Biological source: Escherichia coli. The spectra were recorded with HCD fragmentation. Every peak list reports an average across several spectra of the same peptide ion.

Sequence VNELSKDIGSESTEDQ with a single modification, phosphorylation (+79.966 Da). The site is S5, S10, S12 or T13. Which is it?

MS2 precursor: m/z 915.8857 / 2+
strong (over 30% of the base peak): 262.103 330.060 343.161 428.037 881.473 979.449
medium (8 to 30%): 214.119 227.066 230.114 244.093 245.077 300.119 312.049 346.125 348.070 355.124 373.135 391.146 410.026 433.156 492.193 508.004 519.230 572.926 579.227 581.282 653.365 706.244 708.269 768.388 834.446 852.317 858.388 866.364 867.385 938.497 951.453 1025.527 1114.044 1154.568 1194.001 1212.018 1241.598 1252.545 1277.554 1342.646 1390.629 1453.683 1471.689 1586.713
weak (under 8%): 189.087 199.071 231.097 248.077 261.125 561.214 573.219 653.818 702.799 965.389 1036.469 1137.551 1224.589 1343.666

The assignment to S5 agrees with y(8) at 852.317, b(8) at 979.449 and b(9) at 1036.469, while the assignment to S10 does not. Putting the modification on S5 matches y(5) at 579.227, y(8) at 852.317 and b(8) at 979.449; putting it on S12 does not. Looking at y(5) at 579.227, y(8) at 852.317 and b(8) at 979.449, the match is with S5, not with T13. The site turns out to be S5: VNELS(+79.97)KDIGSESTEDQ.

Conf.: 0.99
Explained peaks:
262.103 → y(2)
881.473 → b(8)-H3PO4
343.161 → b(3)
979.449 → b(8)
1154.568 → b(11)-H3PO4
214.119 → b(2)
852.317 → y(8)
373.135 → y(3)-H2O
579.227 → y(5)
391.146 → y(3)
245.077 → y(2)-NH3
866.364 → b(7)
492.193 → y(4)
1471.689 → b(14)-H3PO4
768.388 → b(7)-H3PO4
244.093 → y(2)-H2O
433.156 → internal-STED
1241.598 → b(12)-H3PO4
1586.713 → b(15)-H3PO4
938.497 → b(9)-H3PO4
1025.527 → b(10)-H3PO4
346.125 → internal-TED
1277.554 → y(12)-H3PO4
653.365 → b(6)-H3PO4
1390.629 → y(13)-H3PO4
1342.646 → b(13)-H3PO4
708.269 → y(6)
1252.545 → b(11)
951.453 → a(8)
1036.469 → b(9)
561.214 → y(5)-H2O
189.087 → internal-ST
231.097 → internal-TE
1343.666 → b(13)-H3PO4 13C